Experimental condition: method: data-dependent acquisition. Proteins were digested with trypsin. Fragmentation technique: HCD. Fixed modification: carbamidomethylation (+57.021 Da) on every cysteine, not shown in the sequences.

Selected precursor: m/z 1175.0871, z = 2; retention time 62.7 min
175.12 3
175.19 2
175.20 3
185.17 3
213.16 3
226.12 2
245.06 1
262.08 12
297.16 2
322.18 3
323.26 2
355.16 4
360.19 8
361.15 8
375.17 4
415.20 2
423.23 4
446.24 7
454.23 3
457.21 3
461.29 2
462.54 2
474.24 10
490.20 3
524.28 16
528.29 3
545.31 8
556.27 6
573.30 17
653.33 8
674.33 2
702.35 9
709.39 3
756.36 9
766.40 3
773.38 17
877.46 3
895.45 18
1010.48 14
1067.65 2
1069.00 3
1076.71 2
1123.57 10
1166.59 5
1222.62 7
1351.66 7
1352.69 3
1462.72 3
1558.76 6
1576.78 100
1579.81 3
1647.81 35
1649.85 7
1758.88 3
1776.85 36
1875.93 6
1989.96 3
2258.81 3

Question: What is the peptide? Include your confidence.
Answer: VLM[Oxidation]NVEAPQEVIDELETTFR
Reliability: 99%

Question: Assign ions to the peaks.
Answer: 175.12 (y1), 322.18 (y2), 423.23 (y3), 524.28 (y4), 653.33 (y5), 766.40 (y6), 895.45 (y7), 1010.48 (y8), 1123.57 (y9), 1222.62 (y10), 1351.66 (y11), 1576.78 (y13), 1647.81 (y14), 1776.85 (y15), 1875.93 (y16), 1989.96 (y17), 1069.00 (y18++), 213.16 (b2), 360.19 (b3), 474.24 (b4), 573.30 (b5), 702.35 (b6), 773.38 (b7), 1462.72 (y12-NH3), 1558.76 (y13-H2O), 457.21 (b4-NH3), 556.27 (b5-NH3), 709.39 (b7-CH4SO), 756.36 (b7-NH3), 185.17 (a2), 446.24 (a4), 545.31 (a5), 226.12 (internal-PQ), 262.08 (internal-M[Oxidation]N), 297.16 (internal-APQ), 355.16 (internal-PQE), 361.15 (internal-M[Oxidation]NV), 375.17 (internal-LM[Oxidation]N), 454.23 (internal-PQEV), 490.20 (internal-M[Oxidation]NVE)

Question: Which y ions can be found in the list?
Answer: y1, y2, y3, y4, y5, y6, y7, y8, y9, y10, y11, y13, y14, y15, y16, y17 and y18.